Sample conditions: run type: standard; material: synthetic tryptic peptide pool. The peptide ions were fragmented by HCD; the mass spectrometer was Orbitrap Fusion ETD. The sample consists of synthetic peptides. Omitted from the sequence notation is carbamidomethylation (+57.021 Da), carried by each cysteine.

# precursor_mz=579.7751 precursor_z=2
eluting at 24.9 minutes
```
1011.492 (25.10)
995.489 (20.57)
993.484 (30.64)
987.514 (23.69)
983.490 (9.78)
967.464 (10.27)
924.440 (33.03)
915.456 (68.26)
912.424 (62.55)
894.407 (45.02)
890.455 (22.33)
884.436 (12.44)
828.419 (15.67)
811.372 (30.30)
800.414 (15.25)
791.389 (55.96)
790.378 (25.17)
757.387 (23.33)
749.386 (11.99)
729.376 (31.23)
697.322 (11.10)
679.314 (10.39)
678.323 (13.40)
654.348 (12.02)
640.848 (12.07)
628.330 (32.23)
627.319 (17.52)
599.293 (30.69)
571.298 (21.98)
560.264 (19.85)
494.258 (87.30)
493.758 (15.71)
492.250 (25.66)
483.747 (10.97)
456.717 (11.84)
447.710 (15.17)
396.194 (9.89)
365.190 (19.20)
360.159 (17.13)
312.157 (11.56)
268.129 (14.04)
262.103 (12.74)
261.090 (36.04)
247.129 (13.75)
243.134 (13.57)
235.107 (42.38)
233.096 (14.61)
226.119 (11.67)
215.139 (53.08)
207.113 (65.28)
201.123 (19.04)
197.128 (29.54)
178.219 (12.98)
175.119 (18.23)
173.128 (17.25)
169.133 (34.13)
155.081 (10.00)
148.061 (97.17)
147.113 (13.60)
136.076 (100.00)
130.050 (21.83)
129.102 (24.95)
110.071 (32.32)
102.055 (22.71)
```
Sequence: YALNHPDTVE
ID confidence: 99%
Molecular formula: C51H75N13O18
Calculated mass: 1157.5353 Da
Share of listed intensity explained: 50%
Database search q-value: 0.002
Order not shown by the fragments: L3-N4, P6-D7
Identified fragments: 102.06 imm E, 110.07 imm H, 130.05 y1-H2O+, 136.08 imm Y, 148.06 y1+, 173.13 TV-CO internal, 201.12 TV internal, 207.11 a2+, 235.11 b2+, 247.13 y2+, 365.19 LNH internal, 447.71 b8-H2O++, 456.72 b8++, 560.26 y5+, 571.30 a5+, 599.29 b5+, 678.32 b6-H2O+, 679.31 b6-NH3+, 697.32 y6+, 811.37 b7+, 884.44 a8+, 894.41 b8-H2O+, 912.42 b8+, 924.44 y8+, 983.49 a9+, 993.48 b9-H2O+, 995.49 y9+, 1011.49 b9+